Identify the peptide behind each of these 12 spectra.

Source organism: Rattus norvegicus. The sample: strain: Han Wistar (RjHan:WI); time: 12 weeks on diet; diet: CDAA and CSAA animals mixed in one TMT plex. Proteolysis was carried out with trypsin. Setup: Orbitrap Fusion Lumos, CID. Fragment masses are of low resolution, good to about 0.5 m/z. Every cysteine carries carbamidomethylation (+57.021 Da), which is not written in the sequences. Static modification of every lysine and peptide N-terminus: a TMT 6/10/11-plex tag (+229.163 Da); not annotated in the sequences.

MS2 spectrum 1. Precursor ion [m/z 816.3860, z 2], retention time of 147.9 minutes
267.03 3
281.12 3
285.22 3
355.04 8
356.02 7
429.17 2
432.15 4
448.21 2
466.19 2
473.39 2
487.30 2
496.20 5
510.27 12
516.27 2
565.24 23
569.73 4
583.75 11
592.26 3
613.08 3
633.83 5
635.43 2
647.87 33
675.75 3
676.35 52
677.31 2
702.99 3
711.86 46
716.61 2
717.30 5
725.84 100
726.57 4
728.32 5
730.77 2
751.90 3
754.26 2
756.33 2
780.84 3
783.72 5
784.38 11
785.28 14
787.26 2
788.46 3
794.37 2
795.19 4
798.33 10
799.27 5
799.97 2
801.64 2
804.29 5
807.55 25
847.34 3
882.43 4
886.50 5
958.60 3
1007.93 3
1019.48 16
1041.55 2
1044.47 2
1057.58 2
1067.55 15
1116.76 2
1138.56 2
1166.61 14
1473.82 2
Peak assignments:
* 281.12 = y2 +VY
* 466.19 = y4 +QG
* 847.34 = y7 +PHF
* 1067.55 = y9 +YG
* 565.24 = b3 +GYD
* 728.32 = b4 +Y
* 785.28 = b5 +G
* 882.43 = b6 +P
* 1019.48 = b7 +H
* 510.27 = b7++
* 1166.61 = b8 +F
* 583.75 = b8++
* 647.87 = b9++ +Q
* 676.35 = b10++ +G
* 725.84 = b11++ +V
* 448.21 = y4-H2O
* 886.50 = y8-H2O
* 432.15 = b2-H2O
* 1138.56 = a8
* 807.55 = precursor-H2O++
Proposed sequence: GYDYGPHFQGVY [0.99]
Formula: C75[13C]4H103N16[15N]O21 | Matched intensity: 64% | Backbone bonds with an ion: 9 of 11

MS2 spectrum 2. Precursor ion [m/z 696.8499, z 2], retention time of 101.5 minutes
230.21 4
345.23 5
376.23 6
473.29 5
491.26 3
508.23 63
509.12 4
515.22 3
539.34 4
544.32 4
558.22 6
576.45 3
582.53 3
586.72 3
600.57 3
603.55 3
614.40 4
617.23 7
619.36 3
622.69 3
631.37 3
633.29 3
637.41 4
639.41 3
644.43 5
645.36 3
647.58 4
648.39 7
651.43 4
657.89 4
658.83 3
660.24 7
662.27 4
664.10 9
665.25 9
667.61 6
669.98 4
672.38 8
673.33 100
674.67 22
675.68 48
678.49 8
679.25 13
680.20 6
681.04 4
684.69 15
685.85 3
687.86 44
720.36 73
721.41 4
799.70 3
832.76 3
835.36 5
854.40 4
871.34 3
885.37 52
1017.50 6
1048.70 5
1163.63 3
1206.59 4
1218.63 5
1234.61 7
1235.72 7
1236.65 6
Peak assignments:
* 345.23 = y3 +GLR
* 508.23 = y4 +Y
* 720.36 = y6 +PD
* 835.36 = y7 +D
* 558.22 = b3 +AQE
* 673.33 = b4 +D
* 885.37 = b6 +PD
* 1218.63 = b9 +YGL
* 491.26 = y4-NH3
* 687.86 = precursor-H2O++
* 509.12 = y4 13C
* 721.41 = y6 13C
Proposed sequence: AQEDPDYGLR [0.98]
Formula: C57[13C]4H94N15[15N]O21 | Matched intensity: 53% | Backbone bonds with an ion: 5 of 9

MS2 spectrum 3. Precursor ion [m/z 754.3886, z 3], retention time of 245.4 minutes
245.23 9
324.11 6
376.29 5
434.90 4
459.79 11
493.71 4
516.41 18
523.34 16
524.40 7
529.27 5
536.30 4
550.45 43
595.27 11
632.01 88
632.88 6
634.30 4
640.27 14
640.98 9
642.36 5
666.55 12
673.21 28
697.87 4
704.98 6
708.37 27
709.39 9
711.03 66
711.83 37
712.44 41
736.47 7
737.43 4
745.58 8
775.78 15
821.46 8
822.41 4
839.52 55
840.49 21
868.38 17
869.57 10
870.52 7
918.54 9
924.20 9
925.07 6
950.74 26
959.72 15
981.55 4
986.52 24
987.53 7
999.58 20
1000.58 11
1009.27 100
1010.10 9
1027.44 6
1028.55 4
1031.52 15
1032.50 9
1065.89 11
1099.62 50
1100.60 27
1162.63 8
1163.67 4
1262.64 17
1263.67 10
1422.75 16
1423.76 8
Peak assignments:
* 245.23 = y2 +LL
* 516.41 = y5 +TAV
* 839.52 = y8 +PPE
* 999.58 = y9 +C
* 1162.63 = y10 +Y
* 529.27 = b3 +EGI
* 642.36 = b4 +L
* 986.52 = b7 +NDD
* 1099.62 = b8 +I
* 550.45 = b8++
* 1262.64 = b9 +Y
* 632.01 = b9++
* 1422.75 = b10 +C
* 924.20 = b14++
* 959.72 = b15++ +A
* 1009.27 = b16++ +V
* 1065.89 = b17++ +L
* 821.46 = y8-H2O
* 981.55 = y9-H2O
* 950.74 = b15-H2O++
* 822.41 = y8-H2O 13C
* 840.49 = y8 13C
* 987.53 = b7 13C
* 1000.58 = y9 13C
* 1100.60 = b8 13C
* 1163.67 = y10 13C
* 1263.67 = b9 13C
* 1423.76 = b10 13C
Proposed sequence: EGILNDDIYCPPETAVLL [0.90]
Formula: C98[13C]4H162N21[15N]O33S | Matched intensity: 58% | Backbone bonds with an ion: 11 of 17

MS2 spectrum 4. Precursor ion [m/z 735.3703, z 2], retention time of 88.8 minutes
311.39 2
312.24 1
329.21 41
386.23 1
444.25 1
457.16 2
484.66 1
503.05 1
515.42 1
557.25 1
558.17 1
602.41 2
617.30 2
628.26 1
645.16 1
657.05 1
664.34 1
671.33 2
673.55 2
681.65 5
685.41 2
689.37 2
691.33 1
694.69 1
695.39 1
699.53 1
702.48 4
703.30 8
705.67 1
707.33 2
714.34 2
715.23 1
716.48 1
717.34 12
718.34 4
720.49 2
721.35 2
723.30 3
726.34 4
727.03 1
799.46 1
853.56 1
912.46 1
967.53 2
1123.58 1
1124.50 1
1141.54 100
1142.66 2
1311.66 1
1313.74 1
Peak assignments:
* 617.30 = b4
* 714.34 = b5-NH3
* 703.30 = a5
* 329.21 = y3 or b1
* 1141.54 = y11 or b9
* 726.34 = precursor-H2O++
Proposed sequence: VGACNPPTDPGR [0.99]
Formula: C58[13C]4H101N18[15N]O20S | Matched intensity: 66% | Backbone bonds with an ion: 1 of 11

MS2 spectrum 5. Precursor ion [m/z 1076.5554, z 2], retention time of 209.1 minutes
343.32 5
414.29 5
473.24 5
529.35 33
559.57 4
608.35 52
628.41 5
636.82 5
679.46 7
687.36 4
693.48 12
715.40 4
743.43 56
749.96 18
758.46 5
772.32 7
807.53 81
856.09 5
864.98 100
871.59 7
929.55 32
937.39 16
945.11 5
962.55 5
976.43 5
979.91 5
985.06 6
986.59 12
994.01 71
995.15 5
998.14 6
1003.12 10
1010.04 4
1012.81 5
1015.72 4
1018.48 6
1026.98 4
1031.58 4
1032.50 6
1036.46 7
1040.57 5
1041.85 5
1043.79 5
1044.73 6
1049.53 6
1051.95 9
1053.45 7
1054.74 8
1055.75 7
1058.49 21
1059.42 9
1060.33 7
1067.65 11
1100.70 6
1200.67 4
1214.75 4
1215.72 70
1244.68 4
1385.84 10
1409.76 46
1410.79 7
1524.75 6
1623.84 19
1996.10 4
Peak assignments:
* 937.39 = y8
* 1409.76 = y10 +KD
* 1524.75 = y11 +D
* 1623.84 = y12 +V
* 343.32 = b1 +L
* 414.29 = b2 +A
* 529.35 = b3 +D
* 628.41 = b4 +V
* 743.43 = b5 +D
* 1100.70 = b6 +K
* 1215.72 = b7 +D
* 608.35 = b7++
* 1385.84 = b9 +GL
* 693.48 = b9++
* 749.96 = b10++ +L
* 807.53 = b11++ +D
* 864.98 = b12++ +D
* 929.55 = b13++ +E
* 994.01 = b14++ +E
* 715.40 = a5
* 1244.68 = a8
* 1067.65 = precursor-H2O++
* 1410.79 = y10 13C
Proposed sequence: LADVDKDGLLDDEEF [0.99]
Formula: C89[13C]8H152N18[15N]2O34 | Matched intensity: 72% | Backbone bonds with an ion: 13 of 14

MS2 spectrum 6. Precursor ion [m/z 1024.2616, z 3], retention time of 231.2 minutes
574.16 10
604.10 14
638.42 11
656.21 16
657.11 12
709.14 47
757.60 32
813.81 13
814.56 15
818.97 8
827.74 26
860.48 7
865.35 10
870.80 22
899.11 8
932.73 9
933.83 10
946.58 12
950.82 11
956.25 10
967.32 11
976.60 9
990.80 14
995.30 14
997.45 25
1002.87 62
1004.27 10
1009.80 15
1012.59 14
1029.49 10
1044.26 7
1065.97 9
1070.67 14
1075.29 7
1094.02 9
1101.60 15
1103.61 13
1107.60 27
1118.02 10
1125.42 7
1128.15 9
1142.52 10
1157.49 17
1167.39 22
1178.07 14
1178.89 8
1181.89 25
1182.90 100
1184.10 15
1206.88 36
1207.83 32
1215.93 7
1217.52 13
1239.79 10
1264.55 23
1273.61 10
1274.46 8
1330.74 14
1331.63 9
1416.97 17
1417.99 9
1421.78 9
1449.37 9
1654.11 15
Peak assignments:
* 638.42 = y3 +DM(+15.99)K
* 1012.59 = y6 +FQV
* 1273.61 = y8 +NF
* 1330.74 = y9 +G
* 827.74 = y12++ +PII
* 932.73 = y14++ +PL
* 1157.49 = y19++
* 1206.88 = b8
* 604.10 = b8++
* 1416.97 = b10 +PL
* 709.14 = b10++
* 870.80 = b13++ +PII
* 899.11 = b14++ +G
* 956.25 = b15++ +N
* 1167.39 = b18++ +FFQ
* 990.80 = b6-H2O
* 757.60 = b3 or b11++
* 1207.83 = b8 13C
* 1331.63 = y9 13C
* 1417.99 = b10 13C
Proposed sequence: GKLPPGPTPLPIIGNFFQVDM(+15.99)K via the M+1 peak [0.99]
Formula: C136[13C]12H236N29[15N]3O35S | Matched intensity: 36% | Backbone bonds with an ion: 9 of 21

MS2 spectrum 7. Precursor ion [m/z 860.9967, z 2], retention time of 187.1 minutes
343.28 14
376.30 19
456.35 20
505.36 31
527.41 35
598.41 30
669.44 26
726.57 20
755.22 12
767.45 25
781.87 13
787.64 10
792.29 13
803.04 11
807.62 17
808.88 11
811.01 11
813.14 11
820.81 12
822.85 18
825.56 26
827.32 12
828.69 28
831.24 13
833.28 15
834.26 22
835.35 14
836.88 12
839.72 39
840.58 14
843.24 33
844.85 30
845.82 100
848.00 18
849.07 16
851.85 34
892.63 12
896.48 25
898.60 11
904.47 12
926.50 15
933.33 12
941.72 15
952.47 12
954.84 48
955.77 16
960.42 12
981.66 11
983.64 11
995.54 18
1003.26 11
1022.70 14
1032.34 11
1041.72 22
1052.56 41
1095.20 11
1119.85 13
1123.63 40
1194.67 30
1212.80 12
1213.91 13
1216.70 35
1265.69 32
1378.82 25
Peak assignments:
* 376.30 = y1 +K
* 505.36 = y2 +E
* 767.45 = y4 +FD
* 896.48 = y5 +E
* 995.54 = y6 +V
* 1052.56 = y7 +G
* 1123.63 = y8 +A
* 1194.67 = y9 +A
* 1265.69 = y10 +A
* 1378.82 = y11 +L
* 343.28 = b1 +L
* 456.35 = b2 +L
* 527.41 = b3 +A
* 598.41 = b4 +A
* 669.44 = b5 +A
* 726.57 = b6 +G
* 825.56 = b7 +V
* 1216.70 = b10 +EFD
* 807.62 = b7-H2O
* 851.85 = precursor-H2O++
Proposed sequence: LLAAAGVEFDEK [0.99]
Formula: C73[13C]8H131N15[15N]2O23 | Matched intensity: 41% | Backbone bonds with an ion: 10 of 11

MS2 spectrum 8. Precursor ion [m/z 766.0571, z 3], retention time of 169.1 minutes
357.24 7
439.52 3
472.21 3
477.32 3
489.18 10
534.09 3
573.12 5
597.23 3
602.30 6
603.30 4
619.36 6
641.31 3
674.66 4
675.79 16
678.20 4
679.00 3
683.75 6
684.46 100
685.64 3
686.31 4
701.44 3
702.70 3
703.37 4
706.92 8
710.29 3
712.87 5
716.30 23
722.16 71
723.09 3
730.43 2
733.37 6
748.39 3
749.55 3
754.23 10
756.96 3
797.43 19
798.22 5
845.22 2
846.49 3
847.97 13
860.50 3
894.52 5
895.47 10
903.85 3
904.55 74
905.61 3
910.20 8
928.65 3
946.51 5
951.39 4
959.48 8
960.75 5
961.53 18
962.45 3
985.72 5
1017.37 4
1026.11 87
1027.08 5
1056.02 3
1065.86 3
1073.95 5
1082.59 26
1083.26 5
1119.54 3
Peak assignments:
* 489.18 = y4
* 703.37 = y6 +TL
* 946.51 = y8 +DQ
* 701.44 = b4
* 619.36 = b9++
* 675.79 = b10++ +L
* 797.43 = b12++ +DQ
* 904.55 = b14++ +TL
* 961.53 = b15++ +N
* 1026.11 = b16++ +E
* 1082.59 = b17++ +L
* 895.47 = b14-H2O++
* 684.46 = b4-NH3 or b16+++
* 847.97 = y15++ or b13++
Proposed sequence: EENVGLHQTLDQTLNELN [0.98]
Formula: C94[13C]4H159N26[15N]O36 | Matched intensity: 57% | Backbone bonds with an ion: 8 of 17

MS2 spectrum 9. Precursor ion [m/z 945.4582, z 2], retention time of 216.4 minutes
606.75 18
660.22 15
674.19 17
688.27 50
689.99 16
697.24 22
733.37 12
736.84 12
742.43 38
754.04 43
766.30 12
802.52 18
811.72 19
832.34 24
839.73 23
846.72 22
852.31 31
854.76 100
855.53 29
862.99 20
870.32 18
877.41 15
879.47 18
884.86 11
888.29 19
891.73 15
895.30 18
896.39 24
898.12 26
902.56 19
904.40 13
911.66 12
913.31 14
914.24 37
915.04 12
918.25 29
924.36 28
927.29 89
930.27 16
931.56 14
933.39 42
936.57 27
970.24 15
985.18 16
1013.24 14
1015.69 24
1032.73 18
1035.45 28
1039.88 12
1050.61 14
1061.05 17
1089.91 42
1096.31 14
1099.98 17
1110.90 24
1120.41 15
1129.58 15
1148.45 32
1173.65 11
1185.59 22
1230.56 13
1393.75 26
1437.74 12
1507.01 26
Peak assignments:
* 660.22 = y5
* 1035.45 = y8 +CNT
* 1148.45 = y9 +L
* 742.43 = b6
* 1015.69 = b8 +LC
* 1129.58 = b9 +N
* 1393.75 = b11 +TY
* 936.57 = precursor-H2O++
Proposed sequence: AVGDGILCNTYIDSY [0.90]
Formula: C80[13C]4H129N18[15N]O28S | Matched intensity: 14% | Backbone bonds with an ion: 6 of 14

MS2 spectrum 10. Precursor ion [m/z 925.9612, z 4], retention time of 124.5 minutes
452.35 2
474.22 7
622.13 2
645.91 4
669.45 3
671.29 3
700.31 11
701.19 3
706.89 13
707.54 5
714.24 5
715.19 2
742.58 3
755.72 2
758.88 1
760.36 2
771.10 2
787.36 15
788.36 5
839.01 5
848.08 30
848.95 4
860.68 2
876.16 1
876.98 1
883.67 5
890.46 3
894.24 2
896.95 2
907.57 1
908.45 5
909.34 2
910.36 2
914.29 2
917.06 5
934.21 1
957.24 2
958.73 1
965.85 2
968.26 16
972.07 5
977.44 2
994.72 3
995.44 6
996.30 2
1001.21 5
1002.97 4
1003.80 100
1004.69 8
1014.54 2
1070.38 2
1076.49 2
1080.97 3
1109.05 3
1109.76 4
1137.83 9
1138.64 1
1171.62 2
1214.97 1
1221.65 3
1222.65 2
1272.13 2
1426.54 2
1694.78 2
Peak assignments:
* 474.22 = y4
* 700.31 = y6 +PE
* 787.36 = y7 +S
* 1014.54 = y10 +GGL
* 742.58 = y17++
* 1694.78 = y20 +PGG
* 848.08 = y20++
* 883.67 = y21++ +A
* 671.29 = b9++
* 706.89 = b10++ +A
* 896.95 = b14++
* 968.26 = b16++ +AA
* 1003.80 = b17++ +A
* 1109.05 = b20++ +PGG
* 1137.83 = b21++ +G
* 839.01 = y20-H2O++
* 701.19 = y6 13C
* 788.36 = y7 13C
Proposed sequence: DGGAEPLKDAPPGEAAAPGGGPGGGGSGGLSPEPSDR via the M+1 peak [0.90]
Formula: C150[13C]8H249N43[15N]2O57 | Matched intensity: 65% | Backbone bonds with an ion: 11 of 36

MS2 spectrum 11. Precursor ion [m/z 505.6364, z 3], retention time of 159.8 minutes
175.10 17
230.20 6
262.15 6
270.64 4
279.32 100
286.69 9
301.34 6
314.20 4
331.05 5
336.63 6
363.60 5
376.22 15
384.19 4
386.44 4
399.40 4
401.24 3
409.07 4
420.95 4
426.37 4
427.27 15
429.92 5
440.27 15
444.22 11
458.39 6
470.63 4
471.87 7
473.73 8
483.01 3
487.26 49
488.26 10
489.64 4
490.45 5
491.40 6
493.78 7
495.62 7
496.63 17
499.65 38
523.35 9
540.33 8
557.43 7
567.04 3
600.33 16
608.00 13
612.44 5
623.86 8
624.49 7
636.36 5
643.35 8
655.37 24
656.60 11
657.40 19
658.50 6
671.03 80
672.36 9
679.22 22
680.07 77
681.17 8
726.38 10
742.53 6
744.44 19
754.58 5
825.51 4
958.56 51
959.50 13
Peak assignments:
* 175.10 = y1 +R
* 444.22 = y3 +LR
* 557.43 = y4 +I
* 279.32 = y4++
* 672.36 = y5 +D
* 336.63 = y5++
* 386.44 = y6++ +V
* 429.92 = y7++ +S
* 458.39 = y8++ +G
* 608.00 = y10++ +WI
* 487.26 = b2 +AW
* 600.33 = b3 +I
* 657.40 = b4 +G
* 744.44 = b5 +S
* 958.56 = b7 +VD
* 671.03 = b10++ +ILR
* 314.20 = y2-NH3
* 426.37 = y3-H2O
* 427.27 = y3-NH3
* 540.33 = y4-NH3
* 655.37 = y5-NH3
* 726.38 = b5-H2O
* 499.65 = precursor-H2O+++
* 488.26 = b2 13C
* 658.50 = b4 13C
* 959.50 = b7 13C
Proposed sequence: AWIGSVDILRR [0.99]
Formula: C66[13C]4H116N19[15N]O17 | Matched intensity: 62% | Backbone bonds with an ion: 9 of 10

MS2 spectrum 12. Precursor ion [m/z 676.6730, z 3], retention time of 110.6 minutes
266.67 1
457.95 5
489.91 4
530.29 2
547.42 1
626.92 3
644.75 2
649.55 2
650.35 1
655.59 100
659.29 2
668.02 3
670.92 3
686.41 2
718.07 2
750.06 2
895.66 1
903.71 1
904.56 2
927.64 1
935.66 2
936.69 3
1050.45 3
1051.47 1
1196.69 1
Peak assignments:
* 489.91 = y6++
* 750.06 = y10++
* 530.29 = b3 +NAD
* 659.29 = b4 +E
* 935.66 = b6 +FE
* 1050.45 = b7 +D
* 670.92 = precursor-H2O+++
* 1051.47 = b7 13C
Proposed sequence: NADEFEDM(+15.99)VAEKR [0.85]
Formula: C80[13C]8H140N20[15N]2O30S | Matched intensity: 13% | Backbone bonds with an ion: 4 of 12